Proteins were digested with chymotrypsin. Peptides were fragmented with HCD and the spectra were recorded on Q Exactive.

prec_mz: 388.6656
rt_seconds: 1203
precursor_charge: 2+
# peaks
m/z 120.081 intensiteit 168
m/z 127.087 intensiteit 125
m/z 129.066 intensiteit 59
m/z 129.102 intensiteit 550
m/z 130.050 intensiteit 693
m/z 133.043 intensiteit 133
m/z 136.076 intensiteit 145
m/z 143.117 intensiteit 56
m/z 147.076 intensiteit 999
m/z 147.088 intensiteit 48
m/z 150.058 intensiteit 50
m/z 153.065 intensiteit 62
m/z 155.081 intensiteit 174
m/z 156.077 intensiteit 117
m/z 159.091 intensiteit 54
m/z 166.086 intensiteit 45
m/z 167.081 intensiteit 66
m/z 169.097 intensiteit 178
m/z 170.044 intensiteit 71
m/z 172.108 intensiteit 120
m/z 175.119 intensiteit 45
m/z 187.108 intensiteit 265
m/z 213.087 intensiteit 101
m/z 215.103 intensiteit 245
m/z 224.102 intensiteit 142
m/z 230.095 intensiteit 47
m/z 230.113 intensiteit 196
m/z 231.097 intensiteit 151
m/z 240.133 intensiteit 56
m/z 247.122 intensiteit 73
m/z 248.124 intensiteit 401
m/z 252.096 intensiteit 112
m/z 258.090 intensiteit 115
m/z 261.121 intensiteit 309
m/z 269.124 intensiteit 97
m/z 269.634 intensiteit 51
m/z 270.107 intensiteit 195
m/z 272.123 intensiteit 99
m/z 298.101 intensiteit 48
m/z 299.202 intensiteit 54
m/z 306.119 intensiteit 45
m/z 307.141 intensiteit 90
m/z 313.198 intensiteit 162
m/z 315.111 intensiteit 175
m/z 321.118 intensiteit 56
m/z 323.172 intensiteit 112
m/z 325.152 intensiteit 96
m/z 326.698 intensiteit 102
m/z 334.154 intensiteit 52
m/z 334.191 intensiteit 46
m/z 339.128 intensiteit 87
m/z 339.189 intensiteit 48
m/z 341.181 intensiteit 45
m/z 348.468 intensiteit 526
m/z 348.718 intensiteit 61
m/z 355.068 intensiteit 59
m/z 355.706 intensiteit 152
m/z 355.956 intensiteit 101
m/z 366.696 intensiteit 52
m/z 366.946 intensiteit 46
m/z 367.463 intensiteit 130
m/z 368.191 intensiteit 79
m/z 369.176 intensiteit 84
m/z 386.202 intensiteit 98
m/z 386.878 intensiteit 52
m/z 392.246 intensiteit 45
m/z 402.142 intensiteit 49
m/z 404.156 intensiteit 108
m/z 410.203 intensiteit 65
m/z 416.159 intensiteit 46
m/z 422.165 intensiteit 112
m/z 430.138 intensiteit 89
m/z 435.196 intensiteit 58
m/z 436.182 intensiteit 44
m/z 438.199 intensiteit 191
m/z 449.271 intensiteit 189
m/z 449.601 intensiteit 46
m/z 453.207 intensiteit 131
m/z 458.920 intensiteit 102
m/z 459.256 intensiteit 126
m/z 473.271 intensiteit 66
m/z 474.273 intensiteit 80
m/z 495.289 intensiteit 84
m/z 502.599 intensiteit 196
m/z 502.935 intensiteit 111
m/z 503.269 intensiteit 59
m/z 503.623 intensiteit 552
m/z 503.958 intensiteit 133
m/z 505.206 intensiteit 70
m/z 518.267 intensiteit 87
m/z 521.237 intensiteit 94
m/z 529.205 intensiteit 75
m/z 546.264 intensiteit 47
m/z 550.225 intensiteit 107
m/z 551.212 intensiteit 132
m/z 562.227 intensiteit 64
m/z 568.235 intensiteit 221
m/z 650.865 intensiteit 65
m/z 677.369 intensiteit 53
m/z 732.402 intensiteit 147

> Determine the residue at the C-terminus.
Glutamine [Q].

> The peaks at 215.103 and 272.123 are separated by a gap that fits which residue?
A gap of 57.020 fits glycine (G), residue mass 57.021.

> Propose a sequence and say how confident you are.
{"VDGPC(cam)TQ": "good, 95%"}

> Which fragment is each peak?
129.066: y1-H2O, 130.050: y1-NH3, 133.043: immonium C(cam), 147.076: y1, 187.108: a2, 215.103: b2, 230.113: y2-H2O, 231.097: y2-NH3, 248.124: y2, 270.107: internal-DGP, 272.123: b3, 315.111: internal-GPC(cam), 341.181: a4, 369.176: b4, 416.159: internal-GPC(cam)T, 430.138: internal-DGPC(cam), 505.206: y4, 529.205: b5, 562.227: y5

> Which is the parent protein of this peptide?
Large ribosomal subunit protein eL14 (RPL14, P50914), residues 38 to 44; it is shared, with other genes numbering 1.